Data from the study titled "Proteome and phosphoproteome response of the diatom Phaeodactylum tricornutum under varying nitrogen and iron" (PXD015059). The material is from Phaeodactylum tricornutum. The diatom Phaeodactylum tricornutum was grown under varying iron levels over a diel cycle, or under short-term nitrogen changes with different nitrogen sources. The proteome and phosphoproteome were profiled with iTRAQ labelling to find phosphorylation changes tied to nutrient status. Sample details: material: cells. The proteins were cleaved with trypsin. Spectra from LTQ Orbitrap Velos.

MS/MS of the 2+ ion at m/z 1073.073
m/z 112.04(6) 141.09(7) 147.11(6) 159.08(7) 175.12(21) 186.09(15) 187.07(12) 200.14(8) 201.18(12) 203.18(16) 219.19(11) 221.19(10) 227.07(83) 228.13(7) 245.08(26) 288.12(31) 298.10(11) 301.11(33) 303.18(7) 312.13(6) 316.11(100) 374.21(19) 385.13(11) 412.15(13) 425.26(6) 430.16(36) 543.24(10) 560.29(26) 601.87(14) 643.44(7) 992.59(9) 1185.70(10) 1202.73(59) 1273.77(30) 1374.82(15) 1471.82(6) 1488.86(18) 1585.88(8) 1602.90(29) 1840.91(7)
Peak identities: 159.08: internal-DA-CO; 175.12: y1; 186.09: internal-AN; 187.07: internal-DA; 200.14: internal-NI-CO; 227.07: b2-H2O; 228.13: internal-NI; 245.08: b2; 288.12: a3; 298.10: b3-H2O; 301.11: internal-DAN; 303.18: y2; 316.11: b3; 374.21: y3; 412.15: b4-H2O; 430.16: b4; 543.24: b5; 560.29: y4; 643.44: internal-PIK(itraq8); 992.59: y5; 1185.70: y7-NH3; 1202.73: y7; 1273.77: y8; 1374.82: y9; 1471.82: y10-NH3; 1488.86: y10; 1602.90: y11
First choice: (ac)-SDANINNTAPIK(itraq8)WAQR (99%)
Mods: acetylation on the N-terminus and an iTRAQ 8-plex tag on K12
Chemical formula: C86[13C]7H149N28[15N]O29
Bonds covered: 13 of 15
Protein: Uncharacterized protein (PTTT1_LOCUS2266, A0A8J9S1Q5)
Protein's organism: Phaeodactylum tricornutum
Residues whose order the peaks leave open: S1-D2, P10-I11